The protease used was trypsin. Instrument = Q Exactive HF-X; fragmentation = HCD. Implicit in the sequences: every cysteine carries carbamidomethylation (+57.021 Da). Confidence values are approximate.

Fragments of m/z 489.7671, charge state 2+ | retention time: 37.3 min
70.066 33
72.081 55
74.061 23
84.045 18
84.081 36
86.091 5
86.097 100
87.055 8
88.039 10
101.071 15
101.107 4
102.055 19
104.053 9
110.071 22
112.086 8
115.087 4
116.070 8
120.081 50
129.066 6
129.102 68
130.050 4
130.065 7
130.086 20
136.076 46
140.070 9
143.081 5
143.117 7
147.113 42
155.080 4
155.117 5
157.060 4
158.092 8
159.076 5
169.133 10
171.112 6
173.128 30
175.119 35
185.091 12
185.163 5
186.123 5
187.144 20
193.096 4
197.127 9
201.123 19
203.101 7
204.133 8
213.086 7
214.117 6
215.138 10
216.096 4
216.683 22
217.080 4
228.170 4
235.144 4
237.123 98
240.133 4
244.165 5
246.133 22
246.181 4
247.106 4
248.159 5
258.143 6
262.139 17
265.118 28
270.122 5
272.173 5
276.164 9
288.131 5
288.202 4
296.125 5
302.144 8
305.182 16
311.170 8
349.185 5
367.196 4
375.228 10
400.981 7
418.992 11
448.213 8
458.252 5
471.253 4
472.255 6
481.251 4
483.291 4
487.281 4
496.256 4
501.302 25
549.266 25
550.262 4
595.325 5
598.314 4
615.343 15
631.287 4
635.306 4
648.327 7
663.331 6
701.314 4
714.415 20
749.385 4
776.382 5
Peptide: TYVNPVTGK (99%)
Chemical formula: C44H71N11O14 | Theoretical neutral mass: 977.5182 Da | Precursor error: +1.5 ppm | Bond coverage: 6 of 8 | Order taken from the database: T1-Y2, P5-V6
Marked peaks:
mz,ion
237.123,a2
129.102,y1-H2O
72.081,imm(V)
136.076,imm(Y)
147.113,y1
84.081,imm(K-NH3)
70.066,imm(P)
265.118,b2
501.302,y5
74.061,a1
714.415,y7
130.086,y1-NH3
305.182,y3
615.343,y6
204.133,y2
87.055,imm(N)
311.170,int. VNP
258.143,int. VTG
186.123,y2-H2O
481.251,prec-NH3²⁺
240.133,int. VTG-H2O
247.106,b2-H2O
101.107,imm(K)
598.314,y6-NH3
483.291,y5-H2O